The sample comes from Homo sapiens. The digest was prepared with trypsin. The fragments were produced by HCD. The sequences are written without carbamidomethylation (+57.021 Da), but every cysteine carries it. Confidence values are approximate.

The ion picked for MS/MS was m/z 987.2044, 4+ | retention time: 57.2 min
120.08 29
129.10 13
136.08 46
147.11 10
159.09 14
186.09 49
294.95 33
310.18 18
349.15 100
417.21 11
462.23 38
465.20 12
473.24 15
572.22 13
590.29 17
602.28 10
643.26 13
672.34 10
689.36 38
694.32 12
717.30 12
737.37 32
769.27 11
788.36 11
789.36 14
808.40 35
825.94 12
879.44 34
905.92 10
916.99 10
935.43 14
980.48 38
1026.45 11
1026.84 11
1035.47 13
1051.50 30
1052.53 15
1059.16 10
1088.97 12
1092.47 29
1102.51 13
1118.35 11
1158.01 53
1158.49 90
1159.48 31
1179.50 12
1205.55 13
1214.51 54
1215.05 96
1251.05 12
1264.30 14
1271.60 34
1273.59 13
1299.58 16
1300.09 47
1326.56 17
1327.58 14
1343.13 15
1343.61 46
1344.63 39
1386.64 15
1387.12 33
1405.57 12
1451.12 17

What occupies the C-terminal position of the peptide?
Lysine (K)

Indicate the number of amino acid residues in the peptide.
The peptide has 32 residues.

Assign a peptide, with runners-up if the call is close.
ANYIQVNNEQSSGIIMDEEVQKEFEDFWEYYK (0.99)

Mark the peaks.
120.08 is Imm-F; 129.10 is y1-H2O; 136.08 is Imm-Y; 147.11 is y1; 159.09 is Imm-W; 186.09 is b2; 310.18 is y2; 349.15 is b3; 462.23 is b4; 473.24 is y3; 590.29 is b5; 602.28 is y4; 672.34 is b6-NH3; 689.36 is b6; 788.36 is y5; 905.92 is y13++; 935.43 is y6; 1026.45 is y15-NH3++; 1092.47 is y16++; 1158.01 is y17++; 1179.50 is y8; 1205.55 is y18-H2O++; 1214.51 is y18++; 1299.58 is y20++; 1300.09 is y20++ 13C; 1326.56 is y9; 1343.13 is y21++; 1386.64 is y22++